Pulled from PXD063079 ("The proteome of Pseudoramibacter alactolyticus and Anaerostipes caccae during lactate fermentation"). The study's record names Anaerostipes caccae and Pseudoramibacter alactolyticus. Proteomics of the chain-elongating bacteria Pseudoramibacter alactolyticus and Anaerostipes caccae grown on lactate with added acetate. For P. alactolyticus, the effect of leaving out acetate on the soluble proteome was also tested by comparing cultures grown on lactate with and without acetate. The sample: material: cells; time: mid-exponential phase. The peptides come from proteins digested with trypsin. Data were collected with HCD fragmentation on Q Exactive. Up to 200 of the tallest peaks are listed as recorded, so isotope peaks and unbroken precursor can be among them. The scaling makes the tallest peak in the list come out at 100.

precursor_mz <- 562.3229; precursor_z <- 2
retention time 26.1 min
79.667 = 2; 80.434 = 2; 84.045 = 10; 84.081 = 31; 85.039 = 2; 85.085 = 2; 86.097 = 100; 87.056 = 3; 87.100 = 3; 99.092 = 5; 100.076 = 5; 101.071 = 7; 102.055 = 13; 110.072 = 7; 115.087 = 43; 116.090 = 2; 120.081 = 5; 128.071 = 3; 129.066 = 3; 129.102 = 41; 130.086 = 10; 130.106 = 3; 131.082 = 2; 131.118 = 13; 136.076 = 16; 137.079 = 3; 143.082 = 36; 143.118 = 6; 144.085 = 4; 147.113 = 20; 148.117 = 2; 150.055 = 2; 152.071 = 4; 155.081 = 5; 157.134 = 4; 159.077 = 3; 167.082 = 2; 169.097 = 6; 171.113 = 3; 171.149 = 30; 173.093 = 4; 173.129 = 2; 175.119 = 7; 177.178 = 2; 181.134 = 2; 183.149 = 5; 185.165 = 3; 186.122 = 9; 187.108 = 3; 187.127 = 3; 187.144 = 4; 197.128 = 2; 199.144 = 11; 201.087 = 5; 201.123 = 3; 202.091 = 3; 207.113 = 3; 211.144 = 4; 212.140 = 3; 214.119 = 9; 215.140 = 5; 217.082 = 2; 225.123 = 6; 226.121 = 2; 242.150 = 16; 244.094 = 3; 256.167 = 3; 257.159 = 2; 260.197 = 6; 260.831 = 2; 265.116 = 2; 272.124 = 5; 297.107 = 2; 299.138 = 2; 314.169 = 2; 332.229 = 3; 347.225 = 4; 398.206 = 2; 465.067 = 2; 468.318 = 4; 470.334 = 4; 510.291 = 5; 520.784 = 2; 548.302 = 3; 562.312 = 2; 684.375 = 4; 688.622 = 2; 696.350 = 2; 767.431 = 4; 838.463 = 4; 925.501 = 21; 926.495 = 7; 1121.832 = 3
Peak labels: 147.11 [y1]; 260.20 [y2]; 510.29 [y4]; 767.43 [y7]; 838.46 [y8]; 925.50 [y9]; 199.14 [b2]; 129.10 [y1-H2O]; 130.09 [y1-NH3]; 181.13 [b2-H2O]; 171.15 [a2]; 84.08 [immonium K-NH3]; 86.10 [immonium L/I]; 136.08 [immonium Y]; 85.09 [immonium K-NH3 isotope]; 87.10 [immonium L/I isotope]; 130.11 [y1-H2O isotope]; 137.08 [immonium Y isotope]; 148.12 [y1 isotope]
Likeliest peptide: VVSAGTVYSLK
Certainty: near certain
Elemental formula: C51H86N12O16; Precursor error: +2.5 ppm; Protein: Tapetum specific protein TAP35/TAP44 (ANACAC_00490, B0MAB5); Residues: 136-146; Observed mass: 1122.631 Da